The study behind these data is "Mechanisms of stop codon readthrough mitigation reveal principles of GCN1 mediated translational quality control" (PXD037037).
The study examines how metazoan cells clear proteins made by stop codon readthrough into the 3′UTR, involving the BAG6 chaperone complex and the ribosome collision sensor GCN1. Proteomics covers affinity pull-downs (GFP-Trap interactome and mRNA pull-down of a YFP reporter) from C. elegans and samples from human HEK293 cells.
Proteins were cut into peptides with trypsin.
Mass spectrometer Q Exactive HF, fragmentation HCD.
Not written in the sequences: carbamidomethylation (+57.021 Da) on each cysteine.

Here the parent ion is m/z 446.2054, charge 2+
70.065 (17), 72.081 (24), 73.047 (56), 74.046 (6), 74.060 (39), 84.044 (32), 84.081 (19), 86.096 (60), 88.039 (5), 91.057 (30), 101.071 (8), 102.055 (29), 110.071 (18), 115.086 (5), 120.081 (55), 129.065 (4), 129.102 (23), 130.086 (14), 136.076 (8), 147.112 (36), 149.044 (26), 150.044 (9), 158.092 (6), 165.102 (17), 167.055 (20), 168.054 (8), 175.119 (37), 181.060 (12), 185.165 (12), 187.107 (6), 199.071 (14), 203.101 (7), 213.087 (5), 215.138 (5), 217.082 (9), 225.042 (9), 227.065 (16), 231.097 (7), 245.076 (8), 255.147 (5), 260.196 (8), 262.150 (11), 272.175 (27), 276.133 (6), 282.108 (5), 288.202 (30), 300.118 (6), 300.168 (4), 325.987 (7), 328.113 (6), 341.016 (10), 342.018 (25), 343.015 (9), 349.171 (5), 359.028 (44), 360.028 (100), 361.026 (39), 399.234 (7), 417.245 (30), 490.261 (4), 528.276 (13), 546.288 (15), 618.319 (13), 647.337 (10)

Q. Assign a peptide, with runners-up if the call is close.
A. EDTEELR, near certain

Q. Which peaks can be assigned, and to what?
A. 74.060 is imm(T), 84.044 is imm(E-H2O), 86.096 is imm(L/I), 88.039 is imm(D), 102.055 is a1, 158.092 is y1-NH3, 175.119 is y1, 217.082 is a2, 227.065 is b2-H2O, 245.076 is b2, 288.202 is y2, 328.113 is b3-H2O, 399.234 is y3-H2O, 417.245 is y3, 528.276 is y4-H2O, 546.288 is y4, 647.337 is y5

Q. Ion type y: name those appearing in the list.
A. y1, y2, y3, y4 and y5.

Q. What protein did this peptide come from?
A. G patch domain-containing protein 8 (GPATCH8, Q9UKJ3, Homo sapiens), residues 106 to 112.